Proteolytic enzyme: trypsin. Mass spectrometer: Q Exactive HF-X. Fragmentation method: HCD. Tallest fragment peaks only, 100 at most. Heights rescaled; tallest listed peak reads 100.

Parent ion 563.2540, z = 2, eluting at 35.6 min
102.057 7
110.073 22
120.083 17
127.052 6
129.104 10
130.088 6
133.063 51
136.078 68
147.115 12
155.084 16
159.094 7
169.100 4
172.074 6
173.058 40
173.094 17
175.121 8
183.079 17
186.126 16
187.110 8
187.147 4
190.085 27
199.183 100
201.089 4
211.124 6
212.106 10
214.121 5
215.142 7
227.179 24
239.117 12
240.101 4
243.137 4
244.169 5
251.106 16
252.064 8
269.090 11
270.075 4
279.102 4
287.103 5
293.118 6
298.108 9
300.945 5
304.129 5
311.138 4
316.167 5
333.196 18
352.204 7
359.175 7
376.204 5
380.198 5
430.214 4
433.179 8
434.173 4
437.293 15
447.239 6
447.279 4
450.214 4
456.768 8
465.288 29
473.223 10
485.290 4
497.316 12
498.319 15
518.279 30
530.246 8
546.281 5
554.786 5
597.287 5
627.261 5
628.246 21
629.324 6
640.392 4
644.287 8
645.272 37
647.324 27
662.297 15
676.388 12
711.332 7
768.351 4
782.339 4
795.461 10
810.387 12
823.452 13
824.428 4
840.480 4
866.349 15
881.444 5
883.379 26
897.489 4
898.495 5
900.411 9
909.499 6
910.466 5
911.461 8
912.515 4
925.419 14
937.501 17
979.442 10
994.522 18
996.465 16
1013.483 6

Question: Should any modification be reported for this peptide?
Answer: Modifications to report: none.

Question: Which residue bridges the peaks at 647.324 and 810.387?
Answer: The residue mass of tyrosine (Y) is 163.063, which matches the gap of 163.063.

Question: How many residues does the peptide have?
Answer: 9 residues.

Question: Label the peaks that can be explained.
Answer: 136.078 (immonium Y), 518.279 (y4), 647.324 (y5), 333.196 (y2), 173.094 (a2), 183.079 (b2-H2O), 996.465 (y8), 925.419 (y7), 147.115 (y1), 810.387 (y6), 129.104 (y1-H2O), 298.108 (b3-H2O), 159.094 (immonium W), 102.057 (a1), 447.239 (y3), 130.088 (y1-NH3), 316.167 (y2-NH3), 201.089 (b2), 430.214 (y3-NH3)

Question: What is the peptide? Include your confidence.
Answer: {"EADYEANWK": "99%"}

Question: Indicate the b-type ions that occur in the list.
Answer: b2.

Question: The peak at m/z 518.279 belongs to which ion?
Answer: The ion observed at m/z 518.279 is y4. It represents the last 4 residues (ANWK), charge 1+.